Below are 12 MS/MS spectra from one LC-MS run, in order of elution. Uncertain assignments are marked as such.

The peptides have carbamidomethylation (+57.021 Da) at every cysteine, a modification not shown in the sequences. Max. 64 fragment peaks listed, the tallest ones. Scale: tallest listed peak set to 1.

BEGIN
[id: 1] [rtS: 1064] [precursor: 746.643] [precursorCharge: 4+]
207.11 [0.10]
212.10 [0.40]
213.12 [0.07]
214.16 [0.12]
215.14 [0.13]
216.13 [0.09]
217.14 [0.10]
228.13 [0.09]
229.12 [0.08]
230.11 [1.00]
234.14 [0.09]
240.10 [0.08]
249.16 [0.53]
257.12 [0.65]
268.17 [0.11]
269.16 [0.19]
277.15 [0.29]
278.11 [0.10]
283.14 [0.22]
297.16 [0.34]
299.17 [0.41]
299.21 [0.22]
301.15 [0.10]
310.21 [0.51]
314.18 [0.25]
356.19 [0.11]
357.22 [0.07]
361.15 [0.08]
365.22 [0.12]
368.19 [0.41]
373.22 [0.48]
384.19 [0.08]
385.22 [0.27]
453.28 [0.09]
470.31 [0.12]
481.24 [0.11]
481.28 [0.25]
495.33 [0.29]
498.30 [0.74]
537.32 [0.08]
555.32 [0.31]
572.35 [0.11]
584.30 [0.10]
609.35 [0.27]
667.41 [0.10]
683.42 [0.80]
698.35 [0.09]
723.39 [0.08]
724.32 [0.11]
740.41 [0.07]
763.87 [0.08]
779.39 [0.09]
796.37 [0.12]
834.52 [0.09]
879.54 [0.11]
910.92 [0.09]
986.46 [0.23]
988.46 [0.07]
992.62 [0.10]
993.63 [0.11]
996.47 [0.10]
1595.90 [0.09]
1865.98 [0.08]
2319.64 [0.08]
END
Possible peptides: {"KANALGKPVITATQM(ox)LDSMQENPRPTR": "60%", "KANALGKPVITATQMLDSM(ox)QENPRPTR": "30%"}
The fragments leave the site open.
Annotation for the first candidate: 257.12 -> int(ANA); 269.16 -> b6-H2O++; 283.14 -> int(ATQ-H2O); 297.16 -> b3-NH3; 299.17 -> int(NAL); 299.21 -> int(LGK); 301.15 -> int(ATQ); 310.21 -> int(PVI); 314.18 -> b3; 356.19 -> y3-NH3; 357.22 -> a4; 368.19 -> b4-NH3; 373.22 -> y3; 385.22 -> b4; 470.31 -> a5; 481.28 -> b5-NH3; 498.30 -> b5; 537.32 -> b6-H2O; 555.32 -> b6; 609.35 -> y5-NH3; 683.42 -> b7; 723.39 -> y6-NH3; 879.54 -> b9; 992.62 -> b10; 993.63 -> b10 isotope; 996.47 -> y17++

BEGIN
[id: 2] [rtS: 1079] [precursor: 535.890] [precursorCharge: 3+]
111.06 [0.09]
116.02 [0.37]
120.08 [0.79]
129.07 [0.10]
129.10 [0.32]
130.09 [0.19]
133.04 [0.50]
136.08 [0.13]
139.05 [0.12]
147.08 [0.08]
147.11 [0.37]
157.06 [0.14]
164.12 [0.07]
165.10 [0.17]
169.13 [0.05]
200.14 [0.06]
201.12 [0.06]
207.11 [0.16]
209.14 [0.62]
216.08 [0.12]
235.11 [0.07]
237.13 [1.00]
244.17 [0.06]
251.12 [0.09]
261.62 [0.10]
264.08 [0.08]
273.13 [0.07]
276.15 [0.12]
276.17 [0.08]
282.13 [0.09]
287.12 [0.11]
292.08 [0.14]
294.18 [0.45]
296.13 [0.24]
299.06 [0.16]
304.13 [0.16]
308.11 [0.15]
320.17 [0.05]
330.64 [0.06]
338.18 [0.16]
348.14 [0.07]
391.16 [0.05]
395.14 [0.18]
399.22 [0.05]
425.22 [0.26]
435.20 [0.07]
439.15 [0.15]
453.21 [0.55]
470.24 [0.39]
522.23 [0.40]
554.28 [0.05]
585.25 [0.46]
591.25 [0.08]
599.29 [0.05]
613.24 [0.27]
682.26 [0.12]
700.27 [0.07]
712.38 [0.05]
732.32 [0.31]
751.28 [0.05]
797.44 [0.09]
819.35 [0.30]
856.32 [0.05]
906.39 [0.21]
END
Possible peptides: {"HVTDCSSSFCMFK": "99%"}
Elemental formula: C67H100N18O22S3
Intensity explained: 67%
Residues whose order the peaks leave open: H1-V2
Annotation: 120.08 -> immonium F; 129.10 -> y1-H2O; 130.09 -> y1-NH3; 133.04 -> immonium C(cam); 147.11 -> y1; 201.12 -> int(VT); 207.11 -> int(SF-CO); 209.14 -> a2; 235.11 -> int(SF); 237.13 -> b2; 264.08 -> int(CM-CO); 276.17 -> y2-H2O; 292.08 -> int(CM); 294.18 -> y2; 308.11 -> int(FC); 320.17 -> b3-H2O; 338.18 -> b3; 395.14 -> int(SFC); 425.22 -> y3; 435.20 -> b4-H2O; 439.15 -> int(FCM); 453.21 -> b4; 585.25 -> y4; 613.24 -> b5; 682.26 -> b6-H2O; 700.27 -> b6; 732.32 -> y5; 819.35 -> y6; 856.32 -> b8-H2O; 906.39 -> y7

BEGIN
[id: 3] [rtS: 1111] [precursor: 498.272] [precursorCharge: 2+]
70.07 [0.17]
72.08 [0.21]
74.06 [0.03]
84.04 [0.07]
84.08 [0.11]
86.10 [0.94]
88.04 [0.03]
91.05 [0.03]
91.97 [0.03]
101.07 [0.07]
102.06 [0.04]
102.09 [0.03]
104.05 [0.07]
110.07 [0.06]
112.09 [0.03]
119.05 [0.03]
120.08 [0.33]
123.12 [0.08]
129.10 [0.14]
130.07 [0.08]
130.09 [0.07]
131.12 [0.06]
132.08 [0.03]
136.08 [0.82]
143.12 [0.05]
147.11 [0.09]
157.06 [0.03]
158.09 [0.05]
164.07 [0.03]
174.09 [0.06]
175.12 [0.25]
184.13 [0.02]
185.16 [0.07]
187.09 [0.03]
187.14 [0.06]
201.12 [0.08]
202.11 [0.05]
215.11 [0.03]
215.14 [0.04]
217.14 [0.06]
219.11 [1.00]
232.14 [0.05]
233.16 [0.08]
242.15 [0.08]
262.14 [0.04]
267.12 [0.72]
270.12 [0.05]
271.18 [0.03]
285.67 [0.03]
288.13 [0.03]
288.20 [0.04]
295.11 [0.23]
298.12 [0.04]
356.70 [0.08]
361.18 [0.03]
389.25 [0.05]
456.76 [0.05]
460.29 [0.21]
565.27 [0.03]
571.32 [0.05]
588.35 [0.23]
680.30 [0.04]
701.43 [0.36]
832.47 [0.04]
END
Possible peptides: {"YMLQATIR": "99%"}
Elemental formula: C44H74N12O12S
Intensity explained: 55%
Residues whose order the peaks leave open: none
Annotation: 74.06 -> immonium T; 84.04 -> immonium Q-NH3; 86.10 -> immonium L/I; 101.07 -> immonium Q; 104.05 -> immonium M; 112.09 -> immonium R-NH3; 136.08 -> immonium Y; 158.09 -> y1-NH3; 175.12 -> y1; 187.14 -> int(TI-CO); 215.14 -> int(TI); 242.15 -> int(LQ); 267.12 -> a2; 271.18 -> y2-NH3; 285.67 -> y5-H2O++; 288.20 -> y2; 295.11 -> b2; 389.25 -> y3; 460.29 -> y4; 571.32 -> y5-NH3; 588.35 -> y5; 701.43 -> y6; 832.47 -> y7

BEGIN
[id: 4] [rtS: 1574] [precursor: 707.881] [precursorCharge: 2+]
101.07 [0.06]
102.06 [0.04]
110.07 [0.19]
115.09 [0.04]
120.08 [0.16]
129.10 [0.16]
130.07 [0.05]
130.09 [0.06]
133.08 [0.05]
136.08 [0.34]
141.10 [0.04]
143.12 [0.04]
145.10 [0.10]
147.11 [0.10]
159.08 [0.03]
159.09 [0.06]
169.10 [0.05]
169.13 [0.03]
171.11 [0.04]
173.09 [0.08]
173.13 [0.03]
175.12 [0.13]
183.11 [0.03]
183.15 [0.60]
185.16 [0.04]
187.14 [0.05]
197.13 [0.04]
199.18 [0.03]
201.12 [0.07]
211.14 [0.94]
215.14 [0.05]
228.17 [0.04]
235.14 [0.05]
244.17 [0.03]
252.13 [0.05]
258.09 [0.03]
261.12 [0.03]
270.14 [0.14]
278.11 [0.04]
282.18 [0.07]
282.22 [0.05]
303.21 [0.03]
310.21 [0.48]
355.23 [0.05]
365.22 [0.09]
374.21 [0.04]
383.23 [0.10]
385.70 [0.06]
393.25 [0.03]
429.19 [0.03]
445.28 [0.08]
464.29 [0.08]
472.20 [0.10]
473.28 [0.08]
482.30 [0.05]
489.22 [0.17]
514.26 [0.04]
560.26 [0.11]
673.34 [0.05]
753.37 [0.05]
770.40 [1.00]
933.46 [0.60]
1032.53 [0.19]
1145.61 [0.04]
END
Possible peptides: {"TAPLVYPLAPCGR": "99%"}
Elemental formula: C64H103N17O17S
Intensity explained: 76%
Residues whose order the peaks leave open: T1-A2, P10-G12
Annotation: 136.08 -> immonium Y; 141.10 -> int(AP-CO); 145.10 -> a2; 169.10 -> int(AP); 173.09 -> b2; 175.12 -> y1; 183.15 -> int(PL-CO); 211.14 -> int(PL); 252.13 -> b3-H2O; 258.09 -> int(PC); 261.12 -> int(YP); 270.14 -> b3; 282.18 -> int(APL); 310.21 -> int(PLV); 355.23 -> a4; 365.22 -> b4-H2O; 374.21 -> int(YPL); 383.23 -> b4; 385.70 -> y7++; 464.29 -> b5-H2O; 472.20 -> y4-NH3; 473.28 -> int(PLVY); 482.30 -> b5; 489.22 -> y4; 560.26 -> y5; 673.34 -> y6; 753.37 -> y7-NH3; 770.40 -> y7; 933.46 -> y8; 1032.53 -> y9; 1145.61 -> y10

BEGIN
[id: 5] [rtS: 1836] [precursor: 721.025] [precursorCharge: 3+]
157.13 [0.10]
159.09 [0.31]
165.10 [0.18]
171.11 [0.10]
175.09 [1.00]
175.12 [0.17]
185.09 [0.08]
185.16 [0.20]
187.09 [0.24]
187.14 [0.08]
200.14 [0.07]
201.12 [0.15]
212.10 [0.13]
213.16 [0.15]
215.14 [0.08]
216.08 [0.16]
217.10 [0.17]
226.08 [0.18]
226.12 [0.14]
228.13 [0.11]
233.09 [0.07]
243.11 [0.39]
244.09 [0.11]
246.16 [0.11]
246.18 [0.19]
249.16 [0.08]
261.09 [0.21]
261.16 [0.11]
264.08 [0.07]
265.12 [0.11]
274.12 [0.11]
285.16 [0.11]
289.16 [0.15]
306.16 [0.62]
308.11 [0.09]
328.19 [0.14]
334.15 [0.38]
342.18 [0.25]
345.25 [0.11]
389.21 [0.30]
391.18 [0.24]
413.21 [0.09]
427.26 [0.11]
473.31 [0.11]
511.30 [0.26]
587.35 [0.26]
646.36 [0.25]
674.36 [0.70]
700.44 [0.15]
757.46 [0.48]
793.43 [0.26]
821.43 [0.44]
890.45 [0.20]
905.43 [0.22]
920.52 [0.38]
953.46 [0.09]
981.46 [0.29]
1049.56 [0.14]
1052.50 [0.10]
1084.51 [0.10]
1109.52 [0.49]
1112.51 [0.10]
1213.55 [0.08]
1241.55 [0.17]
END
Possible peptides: {"RPSVAYFCMEYGINQVVK": "99%"}
Elemental formula: C97H149N25O27S2
Intensity explained: 36%
Residues whose order the peaks leave open: R1-A5, V17-K18
Annotation: 246.18 -> y2; 285.16 -> int(GIN); 342.18 -> int(NQV); 345.25 -> y3; 413.21 -> int(GINQ); 473.31 -> y4; 511.30 -> b5; 587.35 -> y5; 674.36 -> b6; 700.44 -> y6; 757.46 -> y7; 793.43 -> a7; 821.43 -> b7; 920.52 -> y8; 953.46 -> a8; 981.46 -> b8; 1049.56 -> y9; 1084.51 -> a9; 1112.51 -> b9; 1213.55 -> a10; 1241.55 -> b10
Apparently also in the isolation window: FWGFGSDGTVGANK (2+, m/z 721.84): 261.16 -> y2; 334.15 -> b2; 389.21 -> y4; 391.18 -> b3; 646.36 -> y7; 905.43 -> y10; 1052.50 -> y11; 1109.52 -> y12

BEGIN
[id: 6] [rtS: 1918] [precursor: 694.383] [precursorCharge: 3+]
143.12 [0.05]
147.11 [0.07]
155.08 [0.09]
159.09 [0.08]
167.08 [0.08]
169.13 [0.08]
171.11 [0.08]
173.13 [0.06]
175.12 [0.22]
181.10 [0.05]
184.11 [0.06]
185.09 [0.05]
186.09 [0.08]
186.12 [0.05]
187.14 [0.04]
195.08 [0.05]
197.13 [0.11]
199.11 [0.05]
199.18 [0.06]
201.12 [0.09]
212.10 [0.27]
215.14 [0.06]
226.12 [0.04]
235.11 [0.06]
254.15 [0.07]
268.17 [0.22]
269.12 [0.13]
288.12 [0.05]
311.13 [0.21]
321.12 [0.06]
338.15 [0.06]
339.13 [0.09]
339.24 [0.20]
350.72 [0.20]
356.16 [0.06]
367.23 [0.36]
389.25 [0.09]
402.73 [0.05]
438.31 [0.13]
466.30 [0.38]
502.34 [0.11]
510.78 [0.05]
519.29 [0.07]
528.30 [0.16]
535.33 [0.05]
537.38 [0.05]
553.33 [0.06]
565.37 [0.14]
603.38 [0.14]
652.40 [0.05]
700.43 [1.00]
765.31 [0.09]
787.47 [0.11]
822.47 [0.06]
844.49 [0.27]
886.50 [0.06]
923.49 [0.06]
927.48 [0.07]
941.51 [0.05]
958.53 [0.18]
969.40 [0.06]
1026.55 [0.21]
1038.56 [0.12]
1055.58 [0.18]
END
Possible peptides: {"VPGLVVSSTADPNGSPTITLR": "99%"}
Elemental formula: C90H153N25O31
Intensity explained: 81%
Residues whose order the peaks leave open: V1-P2, S8-D11, T19-L20
Annotation: 143.12 -> int(GL-CO); 155.08 -> int(PG); 167.08 -> int(SP-H2O); 169.13 -> a2; 171.11 -> int(GL); 175.12 -> y1; 181.10 -> int(PT-H2O); 184.11 -> int(PN-CO); 185.09 -> int(SP); 186.12 -> y3-H2O++; 187.14 -> int(TI-CO); 197.13 -> b2; 199.11 -> int(PT); 212.10 -> int(PN); 215.14 -> int(TI); 254.15 -> b3; 268.17 -> int(PGL); 269.12 -> int(PNG); 288.12 -> int(TAD); 339.24 -> a4; 350.72 -> y6++; 356.16 -> int(PNGS); 367.23 -> b4; 389.25 -> y3; 438.31 -> a5; 466.30 -> b5; 502.34 -> y4; 519.29 -> y10-H2O++; 528.30 -> y10++; 537.38 -> a6; 553.33 -> int(PGLVVS); 565.37 -> b6; 603.38 -> y5; 652.40 -> b7; 700.43 -> y6; 787.47 -> y7; 822.47 -> b9-H2O; 844.49 -> y8; 941.51 -> y9-NH3; 958.53 -> y9; 1026.55 -> b11; 1038.56 -> y10-NH3; 1055.58 -> y10

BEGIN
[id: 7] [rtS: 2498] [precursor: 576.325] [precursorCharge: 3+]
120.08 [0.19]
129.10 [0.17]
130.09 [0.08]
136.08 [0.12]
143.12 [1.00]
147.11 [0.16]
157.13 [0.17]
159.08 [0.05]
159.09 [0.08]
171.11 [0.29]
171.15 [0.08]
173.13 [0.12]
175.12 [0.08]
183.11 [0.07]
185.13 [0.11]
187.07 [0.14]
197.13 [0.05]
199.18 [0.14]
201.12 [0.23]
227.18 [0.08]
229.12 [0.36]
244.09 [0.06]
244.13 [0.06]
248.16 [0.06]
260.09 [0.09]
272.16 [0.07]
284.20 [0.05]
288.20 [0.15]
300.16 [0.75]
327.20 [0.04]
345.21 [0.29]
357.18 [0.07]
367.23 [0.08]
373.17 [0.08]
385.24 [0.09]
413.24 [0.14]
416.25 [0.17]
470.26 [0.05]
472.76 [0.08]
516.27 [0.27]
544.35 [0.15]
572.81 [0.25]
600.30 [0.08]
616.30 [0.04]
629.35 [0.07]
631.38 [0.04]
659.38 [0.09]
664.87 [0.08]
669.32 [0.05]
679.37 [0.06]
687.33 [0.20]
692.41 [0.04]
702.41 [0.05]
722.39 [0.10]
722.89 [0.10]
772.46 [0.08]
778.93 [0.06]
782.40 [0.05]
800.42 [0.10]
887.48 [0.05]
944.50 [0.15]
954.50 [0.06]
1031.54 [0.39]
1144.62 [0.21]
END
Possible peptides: {"GIIDAILSGDIDKAPTK": "99%"}
Elemental formula: C76H131N19O26
Intensity explained: 80%
Residues whose order the peaks leave open: G1-I2
Annotation: 129.10 -> y1-H2O; 130.09 -> y1-NH3; 143.12 -> a2; 147.11 -> y1; 157.13 -> int(AI-CO); 159.08 -> int(DA-CO); 171.11 -> b2; 173.13 -> int(LS-CO); 183.11 -> int(LS-H2O); 185.13 -> int(AI); 187.07 -> int(DA); 199.18 -> int(II-CO); 201.12 -> int(LS); 227.18 -> int(II); 229.12 -> int(ID); 244.13 -> int(DK); 248.16 -> y2; 260.09 -> int(SGD); 284.20 -> b3; 300.16 -> int(IDA); 327.20 -> y3-H2O; 345.21 -> y3; 373.17 -> int(LSGD); 385.24 -> int(AILS); 413.24 -> int(IIDA); 416.25 -> y4; 470.26 -> b5; 472.76 -> y9++; 516.27 -> y10++; 544.35 -> y5; 572.81 -> y11++; 629.35 -> y12++; 659.38 -> y6; 664.87 -> y13++; 722.39 -> y14++; 722.89 -> y14++ isotope; 772.46 -> y7; 778.93 -> y15++; 887.48 -> y8; 944.50 -> y9; 1031.54 -> y10; 1144.62 -> y11

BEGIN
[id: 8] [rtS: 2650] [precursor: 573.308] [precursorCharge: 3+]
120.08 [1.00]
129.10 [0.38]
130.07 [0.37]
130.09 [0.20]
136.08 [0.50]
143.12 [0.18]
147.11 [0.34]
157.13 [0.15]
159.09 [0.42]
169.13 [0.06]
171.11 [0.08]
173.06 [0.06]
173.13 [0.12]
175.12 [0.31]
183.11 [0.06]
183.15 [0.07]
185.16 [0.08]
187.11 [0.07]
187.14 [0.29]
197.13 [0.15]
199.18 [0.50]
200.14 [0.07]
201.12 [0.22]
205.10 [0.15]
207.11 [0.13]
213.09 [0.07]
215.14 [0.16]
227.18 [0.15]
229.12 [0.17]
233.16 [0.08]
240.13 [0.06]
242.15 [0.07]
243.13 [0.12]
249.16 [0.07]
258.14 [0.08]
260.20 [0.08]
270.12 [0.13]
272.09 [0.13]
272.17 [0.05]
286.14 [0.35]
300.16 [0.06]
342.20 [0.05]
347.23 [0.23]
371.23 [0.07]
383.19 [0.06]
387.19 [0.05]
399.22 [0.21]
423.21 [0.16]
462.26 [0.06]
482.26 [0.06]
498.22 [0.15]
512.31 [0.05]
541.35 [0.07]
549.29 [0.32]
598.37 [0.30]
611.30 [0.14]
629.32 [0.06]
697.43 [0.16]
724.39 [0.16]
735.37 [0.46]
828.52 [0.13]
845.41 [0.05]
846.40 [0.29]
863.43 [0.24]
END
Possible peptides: {"LLDGLETIQWSDSIK": "99%"}
Elemental formula: C77H124N18O26
Intensity explained: 43%
Residues whose order the peaks leave open: E6-I8
Annotation: 129.10 -> y1-H2O; 130.09 -> y1-NH3; 147.11 -> y1; 159.09 -> immonium W; 199.18 -> a2; 227.18 -> b2; 260.20 -> y2; 286.14 -> int(LDG); 300.16 -> int(GLE); 342.20 -> b3; 347.23 -> y3; 371.23 -> a4; 399.22 -> b4; 423.21 -> y7-H2O++; 462.26 -> y4; 512.31 -> b5; 549.29 -> y5; 724.39 -> b7-H2O; 735.37 -> y6; 845.41 -> y7-H2O; 846.40 -> y7-NH3; 863.43 -> y7

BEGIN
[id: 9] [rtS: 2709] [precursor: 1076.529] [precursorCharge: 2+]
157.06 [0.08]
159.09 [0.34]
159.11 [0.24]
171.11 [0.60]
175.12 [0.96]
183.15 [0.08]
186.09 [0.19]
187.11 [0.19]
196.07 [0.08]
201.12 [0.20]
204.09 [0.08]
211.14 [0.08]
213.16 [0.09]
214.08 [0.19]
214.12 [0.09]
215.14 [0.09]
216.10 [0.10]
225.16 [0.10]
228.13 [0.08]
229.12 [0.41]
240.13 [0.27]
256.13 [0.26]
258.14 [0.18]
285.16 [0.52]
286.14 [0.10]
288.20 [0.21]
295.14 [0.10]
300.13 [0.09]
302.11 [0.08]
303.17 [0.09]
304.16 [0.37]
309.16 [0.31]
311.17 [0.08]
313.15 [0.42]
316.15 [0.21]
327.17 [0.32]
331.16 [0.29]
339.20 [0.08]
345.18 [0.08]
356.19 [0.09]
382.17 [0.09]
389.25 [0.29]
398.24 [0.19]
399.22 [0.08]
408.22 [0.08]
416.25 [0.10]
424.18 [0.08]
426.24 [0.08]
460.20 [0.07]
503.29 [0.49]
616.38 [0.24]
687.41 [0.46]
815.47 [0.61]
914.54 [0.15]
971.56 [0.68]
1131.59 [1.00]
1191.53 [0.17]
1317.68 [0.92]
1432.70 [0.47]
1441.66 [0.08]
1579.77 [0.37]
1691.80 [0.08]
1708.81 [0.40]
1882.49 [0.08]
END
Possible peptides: {"IGSSVEFDWCGVQALNTIR": "99%"}
Elemental formula: C94H146N26O30S
Intensity explained: 74%
Residues whose order the peaks leave open: I1-G2
Annotation: 159.09 -> immonium W; 159.11 -> int(SV-CO); 171.11 -> b2; 175.12 -> y1; 187.11 -> int(SV); 201.12 -> int(VE-CO); 215.14 -> int(TI); 216.10 -> int(NT); 228.13 -> int(VQ); 229.12 -> int(VE); 240.13 -> b3-H2O; 258.14 -> b3; 285.16 -> int(GVQ); 288.20 -> y2; 302.11 -> int(DW); 316.15 -> int(SVE); 327.17 -> b4-H2O; 331.16 -> int(GSSV); 345.18 -> b4; 356.19 -> int(GVQA); 389.25 -> y3; 426.24 -> b5-H2O; 503.29 -> y4; 616.38 -> y5; 687.41 -> y6; 815.47 -> y7; 914.54 -> y8; 971.56 -> y9; 1131.59 -> y10; 1317.68 -> y11; 1432.70 -> y12; 1579.77 -> y13; 1708.81 -> y14

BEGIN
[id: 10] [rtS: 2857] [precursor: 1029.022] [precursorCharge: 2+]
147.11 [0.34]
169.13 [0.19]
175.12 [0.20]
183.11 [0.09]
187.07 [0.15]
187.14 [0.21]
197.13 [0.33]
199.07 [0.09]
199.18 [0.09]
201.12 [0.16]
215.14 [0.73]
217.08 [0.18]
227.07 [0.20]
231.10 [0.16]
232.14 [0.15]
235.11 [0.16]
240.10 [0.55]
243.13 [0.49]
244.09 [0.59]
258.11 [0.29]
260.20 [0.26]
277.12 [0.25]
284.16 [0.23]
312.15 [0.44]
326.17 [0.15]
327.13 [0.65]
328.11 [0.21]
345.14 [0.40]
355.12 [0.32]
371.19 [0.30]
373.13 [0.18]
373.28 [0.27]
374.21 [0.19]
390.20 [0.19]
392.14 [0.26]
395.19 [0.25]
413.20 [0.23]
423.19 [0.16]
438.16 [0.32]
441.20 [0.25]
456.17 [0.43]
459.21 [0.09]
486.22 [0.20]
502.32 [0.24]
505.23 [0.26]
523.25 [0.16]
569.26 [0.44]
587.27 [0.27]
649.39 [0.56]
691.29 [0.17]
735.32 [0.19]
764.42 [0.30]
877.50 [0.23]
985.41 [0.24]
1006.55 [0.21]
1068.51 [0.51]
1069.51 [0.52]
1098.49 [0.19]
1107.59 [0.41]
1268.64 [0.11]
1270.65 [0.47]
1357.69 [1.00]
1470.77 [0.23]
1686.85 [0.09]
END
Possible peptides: {"IEQDTISYTELDFELIK": "99%"}
Elemental formula: C93H145N19O33
Intensity explained: 51%
Residues whose order the peaks leave open: I1-E2
Annotation: 147.11 -> y1; 215.14 -> a2; 243.13 -> b2; 260.20 -> y2; 327.13 -> int(QDT-H2O); 345.14 -> int(QDT); 355.12 -> int(EQD-H2O); 371.19 -> b3; 373.13 -> int(EQD); 373.28 -> y3; 390.20 -> int(FEL); 392.14 -> int(DFE); 459.21 -> int(TELD); 486.22 -> b4; 502.32 -> y4; 505.23 -> int(ELDF); 569.26 -> b5-H2O; 587.27 -> b5; 649.39 -> y5; 764.42 -> y6; 877.50 -> y7; 1006.55 -> y8; 1107.59 -> y9; 1270.65 -> y10; 1357.69 -> y11; 1470.77 -> y12; 1686.85 -> y14

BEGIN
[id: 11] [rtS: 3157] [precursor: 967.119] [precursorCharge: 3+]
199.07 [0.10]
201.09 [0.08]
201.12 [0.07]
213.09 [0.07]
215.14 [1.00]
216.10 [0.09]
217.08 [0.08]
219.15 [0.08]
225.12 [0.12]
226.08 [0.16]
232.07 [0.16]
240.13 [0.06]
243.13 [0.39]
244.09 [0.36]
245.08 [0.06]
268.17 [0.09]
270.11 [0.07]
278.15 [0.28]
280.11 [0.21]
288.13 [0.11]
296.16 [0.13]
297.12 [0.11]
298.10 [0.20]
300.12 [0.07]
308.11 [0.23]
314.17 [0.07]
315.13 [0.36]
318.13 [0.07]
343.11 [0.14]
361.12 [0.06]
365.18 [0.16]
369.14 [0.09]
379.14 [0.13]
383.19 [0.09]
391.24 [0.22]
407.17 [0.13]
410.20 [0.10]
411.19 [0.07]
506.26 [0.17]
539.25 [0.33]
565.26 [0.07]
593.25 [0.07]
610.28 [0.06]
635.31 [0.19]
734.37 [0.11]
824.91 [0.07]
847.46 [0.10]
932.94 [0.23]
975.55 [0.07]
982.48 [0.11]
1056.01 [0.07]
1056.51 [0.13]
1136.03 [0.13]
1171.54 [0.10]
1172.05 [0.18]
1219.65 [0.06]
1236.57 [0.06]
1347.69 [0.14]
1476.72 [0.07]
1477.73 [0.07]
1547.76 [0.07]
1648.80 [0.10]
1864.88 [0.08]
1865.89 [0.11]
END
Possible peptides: {"ELANEACFVSETAEENEKLVNNLM(ox)K as its M+1 isotope": "90%"}
Elemental formula: C121H196N32O46S2
Intensity explained: 77%
Residues whose order the peaks leave open: E1-L2, N4-E5, S10-E11, E15-E17, N21-K25
Annotation: 199.07 -> int(SE-H2O); 201.09 -> int(EA); 215.14 -> a2; 216.10 -> int(NE-CO); 217.08 -> int(SE); 225.12 -> b2-H2O; 226.08 -> int(NE-H2O); 232.07 -> int(AC); 243.13 -> b2; 244.09 -> int(NE); 280.11 -> int(CF-CO); 296.16 -> b3-H2O; 297.12 -> int(ANE-H2O); 300.12 -> int(SET-H2O); 308.11 -> int(CF); 314.17 -> b3; 315.13 -> int(ANE); 318.13 -> int(SET); 343.11 -> int(EAC-H2O); 361.12 -> int(EAC); 379.14 -> int(ACF); 407.17 -> int(CFV); 410.20 -> b4-H2O; 411.19 -> b4-NH3; 539.25 -> b5-H2O; 610.28 -> b6-H2O; 635.31 -> y5; 734.37 -> y6; 824.91 -> y14++; 847.46 -> y7; 932.94 -> y16++; 975.55 -> y8; 982.48 -> y17++; 1056.01 -> y18++; 1056.51 -> y18++ isotope; 1136.03 -> y19++; 1171.54 -> y20++; 1172.05 -> y20++ isotope; 1347.69 -> y11; 1476.72 -> y12; 1477.73 -> y12 isotope; 1547.76 -> y13; 1648.80 -> y14; 1864.88 -> y16; 1865.89 -> y16 isotope

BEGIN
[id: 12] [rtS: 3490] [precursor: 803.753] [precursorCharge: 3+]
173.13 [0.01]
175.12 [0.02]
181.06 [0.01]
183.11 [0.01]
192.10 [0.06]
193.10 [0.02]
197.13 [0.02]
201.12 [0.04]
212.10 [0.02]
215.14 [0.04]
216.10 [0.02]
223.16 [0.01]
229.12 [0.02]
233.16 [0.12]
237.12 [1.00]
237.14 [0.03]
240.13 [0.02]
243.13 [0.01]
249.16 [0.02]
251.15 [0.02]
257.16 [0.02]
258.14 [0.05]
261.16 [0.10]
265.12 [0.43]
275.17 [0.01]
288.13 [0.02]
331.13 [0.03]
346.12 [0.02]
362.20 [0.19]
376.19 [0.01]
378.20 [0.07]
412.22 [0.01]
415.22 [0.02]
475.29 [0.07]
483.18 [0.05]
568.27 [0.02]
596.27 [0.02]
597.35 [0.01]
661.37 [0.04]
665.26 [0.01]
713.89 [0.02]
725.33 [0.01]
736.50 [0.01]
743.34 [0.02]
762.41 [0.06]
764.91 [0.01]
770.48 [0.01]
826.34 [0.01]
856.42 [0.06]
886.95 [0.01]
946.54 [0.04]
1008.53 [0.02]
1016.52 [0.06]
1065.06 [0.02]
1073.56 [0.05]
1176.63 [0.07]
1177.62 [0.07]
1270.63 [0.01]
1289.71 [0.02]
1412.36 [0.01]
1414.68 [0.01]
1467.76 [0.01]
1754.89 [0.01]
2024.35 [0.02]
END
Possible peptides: {"TYIFIDETHITEALTWLSQK": "99%"}
Elemental formula: C112H169N25O34
Intensity explained: 81%
Residues whose order the peaks leave open: T1-Y2, F4-T8, T11-E12, A13-L14, Q19-K20
Annotation: 173.13 -> int(LS-CO); 183.11 -> int(LS-H2O); 197.13 -> int(IT-H2O); 201.12 -> int(LS); 215.14 -> int(IT); 216.10 -> int(SQ); 223.16 -> int(HI-CO); 229.12 -> int(ID); 233.16 -> int(IF-CO); 237.12 -> a2; 251.15 -> int(HI); 257.16 -> y2-H2O; 258.14 -> y2-NH3; 261.16 -> int(IF); 265.12 -> b2; 275.17 -> y2; 288.13 -> int(TW); 346.12 -> int(DET); 362.20 -> y3; 376.19 -> int(FID); 378.20 -> b3; 415.22 -> int(ITEA); 475.29 -> y4; 483.18 -> int(DETH); 661.37 -> y5; 713.89 -> y12++; 762.41 -> y6; 946.54 -> y8; 1016.52 -> y17++; 1176.63 -> y10; 1177.62 -> y10 isotope; 1289.71 -> y11

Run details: The proteins had been digested by trypsin. Run on Q Exactive, fragmented with HCD.